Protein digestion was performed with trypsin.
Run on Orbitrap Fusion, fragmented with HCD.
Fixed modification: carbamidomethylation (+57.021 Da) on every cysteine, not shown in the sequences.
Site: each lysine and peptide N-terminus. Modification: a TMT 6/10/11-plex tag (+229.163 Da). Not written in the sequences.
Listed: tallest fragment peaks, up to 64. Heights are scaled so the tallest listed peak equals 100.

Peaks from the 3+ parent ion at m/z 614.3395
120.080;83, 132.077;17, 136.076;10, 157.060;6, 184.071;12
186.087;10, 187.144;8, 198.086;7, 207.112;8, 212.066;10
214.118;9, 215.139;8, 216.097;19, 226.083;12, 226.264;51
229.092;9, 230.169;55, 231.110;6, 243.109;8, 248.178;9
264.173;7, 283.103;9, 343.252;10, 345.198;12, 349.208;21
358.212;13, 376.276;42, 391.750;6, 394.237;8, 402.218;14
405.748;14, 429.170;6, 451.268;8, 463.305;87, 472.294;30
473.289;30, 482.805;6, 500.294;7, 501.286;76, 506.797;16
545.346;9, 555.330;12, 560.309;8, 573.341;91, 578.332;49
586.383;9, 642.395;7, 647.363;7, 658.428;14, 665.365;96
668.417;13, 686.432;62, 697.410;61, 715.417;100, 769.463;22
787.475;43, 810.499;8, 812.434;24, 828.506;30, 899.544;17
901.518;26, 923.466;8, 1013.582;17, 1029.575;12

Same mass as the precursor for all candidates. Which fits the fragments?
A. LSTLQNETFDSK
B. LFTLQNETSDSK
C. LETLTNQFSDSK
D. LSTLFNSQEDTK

C. b and y ions with a match: 4 for A, 5 for B, 12 for C and 2 for D.

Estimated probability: 99%
Annotation: immonium F at 120.080, int(TL-CO) at 187.144, int(TN-H2O) at 198.086, int(TL) at 215.139, int(TN) at 216.097, whole tag at 230.169, int(NQ) at 243.109, b1 at 343.252, y1 at 376.276, y2 at 463.305, b2 at 472.294, a3 at 545.346, b3-H2O at 555.330, b3 at 573.341, y3 at 578.332, y4-H2O at 647.363, a4 at 658.428, y4 at 665.365, b4-H2O at 668.417, b4 at 686.432, b5-H2O at 769.463, b5 at 787.475, y5 at 812.434, b6 at 901.518, y6-NH3 at 923.466, b7 at 1029.575